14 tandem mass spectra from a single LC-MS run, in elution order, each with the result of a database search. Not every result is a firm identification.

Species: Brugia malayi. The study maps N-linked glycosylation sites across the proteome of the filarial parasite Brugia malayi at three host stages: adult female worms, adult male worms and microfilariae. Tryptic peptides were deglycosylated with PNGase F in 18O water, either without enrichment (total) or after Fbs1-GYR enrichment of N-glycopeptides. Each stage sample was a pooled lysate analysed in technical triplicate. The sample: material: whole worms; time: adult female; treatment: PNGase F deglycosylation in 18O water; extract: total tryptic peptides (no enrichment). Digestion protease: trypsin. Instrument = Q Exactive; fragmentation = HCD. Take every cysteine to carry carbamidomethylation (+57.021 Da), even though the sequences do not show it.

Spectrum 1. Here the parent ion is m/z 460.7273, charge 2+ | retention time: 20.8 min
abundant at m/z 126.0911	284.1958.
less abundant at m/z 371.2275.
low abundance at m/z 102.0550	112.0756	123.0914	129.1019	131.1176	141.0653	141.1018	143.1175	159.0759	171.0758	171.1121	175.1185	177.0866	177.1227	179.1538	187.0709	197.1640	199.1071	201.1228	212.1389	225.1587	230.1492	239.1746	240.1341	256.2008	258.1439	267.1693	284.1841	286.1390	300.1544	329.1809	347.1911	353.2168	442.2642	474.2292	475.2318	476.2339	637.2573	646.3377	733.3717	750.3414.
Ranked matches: none found

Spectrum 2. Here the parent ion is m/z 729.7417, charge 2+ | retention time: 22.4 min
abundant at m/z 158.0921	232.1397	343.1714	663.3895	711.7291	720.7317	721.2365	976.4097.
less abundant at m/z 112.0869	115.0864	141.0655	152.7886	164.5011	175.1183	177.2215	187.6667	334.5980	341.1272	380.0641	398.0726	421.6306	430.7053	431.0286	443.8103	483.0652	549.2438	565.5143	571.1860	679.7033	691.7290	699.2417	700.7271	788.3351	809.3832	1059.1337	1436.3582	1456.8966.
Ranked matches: no confident match

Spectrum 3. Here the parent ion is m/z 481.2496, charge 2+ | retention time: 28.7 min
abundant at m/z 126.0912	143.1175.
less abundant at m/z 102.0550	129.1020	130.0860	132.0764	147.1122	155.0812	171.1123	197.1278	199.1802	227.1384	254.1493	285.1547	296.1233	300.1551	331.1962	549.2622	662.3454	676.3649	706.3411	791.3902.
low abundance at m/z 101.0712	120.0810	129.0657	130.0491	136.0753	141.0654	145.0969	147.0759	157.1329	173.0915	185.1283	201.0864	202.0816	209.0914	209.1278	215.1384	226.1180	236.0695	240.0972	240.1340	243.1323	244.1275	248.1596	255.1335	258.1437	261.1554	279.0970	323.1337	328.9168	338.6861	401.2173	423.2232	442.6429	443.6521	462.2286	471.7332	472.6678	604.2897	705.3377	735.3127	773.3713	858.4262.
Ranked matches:
- GIELSSNNK - highly likely, 90%
Ions assigned: 102.0550 -> immonium E, 129.1020 -> y1-H2O, 130.0860 -> y1-NH3, 143.1175 -> a2, 147.1122 -> y1, 171.1123 -> b2, 244.1275 -> y2-NH3, 261.1554 -> y2, 300.1551 -> b3, 462.2286 -> y4, 549.2622 -> y5, 662.3454 -> y6, 773.3713 -> y7-H2O, 791.3902 -> y7

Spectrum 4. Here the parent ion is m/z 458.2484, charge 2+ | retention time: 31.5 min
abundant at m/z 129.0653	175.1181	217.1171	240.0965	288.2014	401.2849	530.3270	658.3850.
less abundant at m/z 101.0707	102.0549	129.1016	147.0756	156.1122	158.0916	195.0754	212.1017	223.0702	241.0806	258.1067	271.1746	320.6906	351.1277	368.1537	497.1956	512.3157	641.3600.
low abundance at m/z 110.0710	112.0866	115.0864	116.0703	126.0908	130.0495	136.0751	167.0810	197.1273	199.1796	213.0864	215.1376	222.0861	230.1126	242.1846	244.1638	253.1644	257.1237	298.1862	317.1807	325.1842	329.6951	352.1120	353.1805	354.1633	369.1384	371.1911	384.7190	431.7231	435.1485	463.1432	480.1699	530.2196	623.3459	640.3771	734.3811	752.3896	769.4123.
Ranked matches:
- EQQEILR - highly likely, 85%
Ions assigned: 101.0707 -> immonium Q, 102.0549 -> a1, 112.0866 -> immonium R-NH3, 158.0916 -> y1-NH3, 175.1181 -> y1, 230.1126 -> a2, 240.0965 -> b2-H2O, 241.0806 -> b2-NH3, 257.1237 -> QQ internal, 258.1067 -> b2, 271.1746 -> y2-NH3, 288.2014 -> y2, 320.6906 -> y5-H2O^2+, 329.6951 -> y5^2+, 353.1805 -> QEI-H2O internal, 368.1537 -> b3-H2O, 369.1384 -> b3-NH3, 371.1911 -> QEI internal, 384.7190 -> y6-H2O^2+, 401.2849 -> y3, 497.1956 -> b4-H2O, 512.3157 -> y4-H2O, 530.3270 -> y4, 640.3771 -> y5-H2O, 641.3600 -> y5-NH3, 658.3850 -> y5, 769.4123 -> y6-NH3

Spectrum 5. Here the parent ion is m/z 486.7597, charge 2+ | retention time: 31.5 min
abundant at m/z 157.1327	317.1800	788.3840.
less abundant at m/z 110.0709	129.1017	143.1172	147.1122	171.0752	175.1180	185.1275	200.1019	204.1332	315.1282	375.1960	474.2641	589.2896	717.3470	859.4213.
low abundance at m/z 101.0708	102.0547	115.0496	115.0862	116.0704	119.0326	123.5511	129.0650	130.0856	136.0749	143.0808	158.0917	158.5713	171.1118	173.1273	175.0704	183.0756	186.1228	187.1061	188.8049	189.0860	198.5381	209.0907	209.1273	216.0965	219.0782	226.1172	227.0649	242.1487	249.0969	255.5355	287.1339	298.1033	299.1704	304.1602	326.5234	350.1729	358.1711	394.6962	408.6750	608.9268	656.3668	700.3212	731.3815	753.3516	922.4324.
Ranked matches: not identified

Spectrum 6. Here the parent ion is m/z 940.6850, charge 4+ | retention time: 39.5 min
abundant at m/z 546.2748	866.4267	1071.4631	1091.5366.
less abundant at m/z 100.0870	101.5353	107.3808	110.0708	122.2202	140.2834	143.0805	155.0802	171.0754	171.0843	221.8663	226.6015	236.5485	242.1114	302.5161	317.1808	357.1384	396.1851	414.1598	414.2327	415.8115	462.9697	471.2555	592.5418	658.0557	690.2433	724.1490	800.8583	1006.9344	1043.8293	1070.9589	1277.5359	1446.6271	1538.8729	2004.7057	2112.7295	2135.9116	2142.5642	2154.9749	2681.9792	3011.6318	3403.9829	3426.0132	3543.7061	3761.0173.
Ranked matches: no peptide assigned

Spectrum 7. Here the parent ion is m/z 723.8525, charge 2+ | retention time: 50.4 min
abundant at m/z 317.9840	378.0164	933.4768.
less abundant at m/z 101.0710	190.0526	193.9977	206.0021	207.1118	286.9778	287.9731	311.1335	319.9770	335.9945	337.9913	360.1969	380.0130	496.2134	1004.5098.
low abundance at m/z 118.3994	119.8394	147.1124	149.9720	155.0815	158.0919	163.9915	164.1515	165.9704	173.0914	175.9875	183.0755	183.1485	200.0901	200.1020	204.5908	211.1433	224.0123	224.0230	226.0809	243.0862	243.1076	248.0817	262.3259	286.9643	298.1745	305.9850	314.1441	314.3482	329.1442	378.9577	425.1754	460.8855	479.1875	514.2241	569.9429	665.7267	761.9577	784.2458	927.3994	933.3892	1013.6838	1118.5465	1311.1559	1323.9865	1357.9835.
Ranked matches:
- EAQNAPISFEQGR - highly likely, 85%
Ions assigned: 101.0710 -> immonium Q, 158.0919 -> y1-NH3, 173.0914 -> a2, 183.0755 -> b2-H2O, 298.1745 -> PIS internal, 311.1335 -> b3-H2O, 314.1441 -> AQN internal, 329.1442 -> b3, 360.1969 -> y3, 425.1754 -> b4-H2O, 496.2134 -> b5-H2O, 514.2241 -> b5, 933.4768 -> y8, 1004.5098 -> y9, 1118.5465 -> y10

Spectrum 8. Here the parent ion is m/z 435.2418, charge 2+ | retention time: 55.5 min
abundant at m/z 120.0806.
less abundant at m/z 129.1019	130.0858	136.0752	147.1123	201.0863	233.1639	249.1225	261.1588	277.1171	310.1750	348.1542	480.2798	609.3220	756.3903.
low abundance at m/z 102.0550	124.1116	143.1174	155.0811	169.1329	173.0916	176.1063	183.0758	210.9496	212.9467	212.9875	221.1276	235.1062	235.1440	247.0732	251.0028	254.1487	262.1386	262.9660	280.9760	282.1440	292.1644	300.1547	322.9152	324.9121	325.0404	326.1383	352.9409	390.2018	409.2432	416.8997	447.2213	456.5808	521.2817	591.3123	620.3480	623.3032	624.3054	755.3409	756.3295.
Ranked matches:
- LFEAVYK - highly likely, 95%
Ions assigned: 102.0550 -> immonium E, 120.0806 -> immonium F, 129.1019 -> y1-H2O, 130.0858 -> y1-NH3, 136.0752 -> immonium Y, 147.1123 -> y1, 173.0916 -> EA-CO internal, 183.0758 -> EA-H2O internal, 201.0863 -> EA internal, 233.1639 -> a2, 249.1225 -> FE-CO internal, 261.1588 -> b2, 277.1171 -> FE internal, 282.1440 -> EAV-H2O internal, 292.1644 -> y2-H2O, 300.1547 -> EAV internal, 310.1750 -> y2, 348.1542 -> FEA internal, 390.2018 -> b3, 409.2432 -> y3, 447.2213 -> FEAV internal, 480.2798 -> y4, 591.3123 -> y5-H2O, 609.3220 -> y5, 756.3903 -> y6

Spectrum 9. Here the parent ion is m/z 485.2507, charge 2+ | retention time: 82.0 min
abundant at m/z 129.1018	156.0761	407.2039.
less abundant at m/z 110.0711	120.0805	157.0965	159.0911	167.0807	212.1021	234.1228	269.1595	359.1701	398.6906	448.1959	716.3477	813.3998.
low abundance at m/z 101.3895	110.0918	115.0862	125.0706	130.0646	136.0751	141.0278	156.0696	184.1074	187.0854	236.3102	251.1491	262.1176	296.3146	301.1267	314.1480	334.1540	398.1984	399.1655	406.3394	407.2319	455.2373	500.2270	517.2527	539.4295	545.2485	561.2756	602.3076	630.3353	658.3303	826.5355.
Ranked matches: unassigned

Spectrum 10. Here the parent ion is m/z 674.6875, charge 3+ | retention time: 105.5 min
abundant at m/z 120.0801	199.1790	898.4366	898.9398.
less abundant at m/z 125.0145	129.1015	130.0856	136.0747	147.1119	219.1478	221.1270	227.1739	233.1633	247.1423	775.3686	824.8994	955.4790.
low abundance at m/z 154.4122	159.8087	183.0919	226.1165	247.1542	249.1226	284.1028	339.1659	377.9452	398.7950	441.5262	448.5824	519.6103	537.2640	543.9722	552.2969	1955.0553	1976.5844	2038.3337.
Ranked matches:
- IIFVTFLDKDYDLYEK - highly likely, 90%
Ions assigned: 120.0801 -> immonium F, 129.1015 -> y1-H2O, 130.0856 -> y1-NH3, 136.0747 -> immonium Y, 147.1119 -> y1, 199.1790 -> a2, 219.1478 -> FV-CO internal, 221.1270 -> TF-CO internal, 227.1739 -> b2, 247.1423 -> FV internal, 249.1226 -> TF internal, 552.2969 -> y4, 775.3686 -> y12^2+, 824.8994 -> y13^2+, 898.4366 -> y14^2+, 898.9398 -> y14^2+ isotope

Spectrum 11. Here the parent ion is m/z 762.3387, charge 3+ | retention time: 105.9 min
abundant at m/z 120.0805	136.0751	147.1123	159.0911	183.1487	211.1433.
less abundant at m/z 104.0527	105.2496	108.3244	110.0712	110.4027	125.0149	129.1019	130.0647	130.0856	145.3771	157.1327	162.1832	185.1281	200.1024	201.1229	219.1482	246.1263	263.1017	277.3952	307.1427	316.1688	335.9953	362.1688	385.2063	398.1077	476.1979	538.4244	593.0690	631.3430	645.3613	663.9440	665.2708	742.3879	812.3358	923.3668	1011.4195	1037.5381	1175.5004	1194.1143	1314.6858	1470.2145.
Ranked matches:
- LAMICIGEDGDVAQFGDWCK - highly likely, 90%
Ions assigned: 104.0527 -> immonium M, 120.0805 -> immonium F, 129.1019 -> y1-H2O, 130.0856 -> y1-NH3, 147.1123 -> y1, 157.1327 -> a2, 159.0911 -> immonium W, 185.1281 -> b2, 307.1427 -> y2, 316.1688 -> b3, 476.1979 -> y3-NH3, 665.2708 -> y5, 812.3358 -> y6, 923.3668 -> y7-NH3, 1011.4195 -> y8, 1175.5004 -> b11

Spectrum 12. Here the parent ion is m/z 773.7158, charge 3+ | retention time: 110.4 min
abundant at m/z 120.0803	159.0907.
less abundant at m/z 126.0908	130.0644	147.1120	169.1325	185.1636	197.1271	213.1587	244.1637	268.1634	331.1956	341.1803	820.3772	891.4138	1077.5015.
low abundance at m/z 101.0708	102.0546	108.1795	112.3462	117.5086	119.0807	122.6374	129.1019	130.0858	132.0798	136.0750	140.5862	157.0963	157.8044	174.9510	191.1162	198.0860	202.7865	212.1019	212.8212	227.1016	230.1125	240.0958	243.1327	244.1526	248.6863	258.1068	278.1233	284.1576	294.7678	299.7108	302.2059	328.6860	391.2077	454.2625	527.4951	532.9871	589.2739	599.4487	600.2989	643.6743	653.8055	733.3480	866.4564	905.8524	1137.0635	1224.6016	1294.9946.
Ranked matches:
- VLEGAEPVAFTQWASSWESPK - almost certain, 99%
Ions assigned: 101.0708 -> immonium Q, 102.0546 -> immonium E, 120.0803 -> immonium F, 129.1019 -> y1-H2O, 130.0858 -> y1-NH3, 147.1120 -> y1, 157.0963 -> y3-H2O^2+, 159.0907 -> immonium W, 169.1325 -> PV-CO internal, 185.1636 -> a2, 197.1271 -> PV internal, 212.1019 -> TQ-H2O internal, 213.1587 -> b2, 227.1016 -> EP internal, 230.1125 -> TQ internal, 240.0958 -> EGA-H2O internal, 243.1327 -> LE internal, 244.1637 -> y2, 258.1068 -> EGA internal, 268.1634 -> PVA internal, 331.1956 -> y3, 653.8055 -> y11^2+, 733.3480 -> y6, 820.3772 -> y7, 866.4564 -> b9, 891.4138 -> y8, 1077.5015 -> y9

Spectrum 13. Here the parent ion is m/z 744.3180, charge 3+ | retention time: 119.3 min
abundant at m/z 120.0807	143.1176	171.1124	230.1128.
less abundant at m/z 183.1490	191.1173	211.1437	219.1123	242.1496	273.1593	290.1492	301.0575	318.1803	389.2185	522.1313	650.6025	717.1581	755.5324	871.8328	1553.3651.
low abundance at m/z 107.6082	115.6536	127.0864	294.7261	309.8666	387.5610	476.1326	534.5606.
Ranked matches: not identified

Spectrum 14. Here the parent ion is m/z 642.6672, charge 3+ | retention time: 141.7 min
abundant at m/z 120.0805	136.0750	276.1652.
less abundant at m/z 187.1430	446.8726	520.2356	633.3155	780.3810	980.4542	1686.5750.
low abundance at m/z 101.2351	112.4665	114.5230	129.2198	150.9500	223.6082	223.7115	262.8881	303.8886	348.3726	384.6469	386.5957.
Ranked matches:
- AGYLDVITIAEFIEDTR - highly likely, 90%
Ions assigned: 120.0805 -> immonium F, 136.0750 -> immonium Y, 276.1652 -> y2, 520.2356 -> b5, 633.3155 -> y5, 780.3810 -> y6, 980.4542 -> y8